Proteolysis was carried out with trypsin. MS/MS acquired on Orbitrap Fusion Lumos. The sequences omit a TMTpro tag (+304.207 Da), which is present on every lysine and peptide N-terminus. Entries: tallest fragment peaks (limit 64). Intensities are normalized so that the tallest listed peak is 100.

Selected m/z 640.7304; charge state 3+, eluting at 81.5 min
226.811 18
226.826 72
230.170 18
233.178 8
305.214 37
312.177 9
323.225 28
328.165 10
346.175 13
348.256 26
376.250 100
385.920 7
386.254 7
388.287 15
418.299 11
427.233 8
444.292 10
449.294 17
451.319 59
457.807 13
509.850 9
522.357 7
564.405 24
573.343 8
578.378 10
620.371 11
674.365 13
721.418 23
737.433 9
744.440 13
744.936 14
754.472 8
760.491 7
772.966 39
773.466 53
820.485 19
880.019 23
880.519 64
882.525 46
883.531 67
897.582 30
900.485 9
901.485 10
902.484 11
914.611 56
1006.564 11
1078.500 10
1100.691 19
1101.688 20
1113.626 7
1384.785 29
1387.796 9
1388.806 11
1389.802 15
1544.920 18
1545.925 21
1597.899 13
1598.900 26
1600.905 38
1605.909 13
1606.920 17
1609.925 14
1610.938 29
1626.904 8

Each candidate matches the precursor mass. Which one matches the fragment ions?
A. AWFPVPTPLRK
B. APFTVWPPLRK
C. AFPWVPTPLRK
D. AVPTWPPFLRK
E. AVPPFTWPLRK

Answer: B
Matching the b and y ions to the spectrum gives 4 for A, 11 for B, 5 for C, 4 for D and 4 for E.

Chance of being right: 95%
Fragment matches: 305.214 tag ion | 328.165 int. PFT-H2O | 346.175 int. PFT | 348.256 a1 | 376.250 b1 | 449.294 y5-NH3++ | 451.319 y1 | 457.807 y5++ | 620.371 b3 | 721.418 b4 | 772.966 y10++ | 773.466 y10++ M+1 | 820.485 b5 | 897.582 y5-NH3 | 914.611 y5 | 1006.564 b6 | 1100.691 y6 | 1101.688 y6 M+1 | 1544.920 y10 | 1545.925 y10 M+1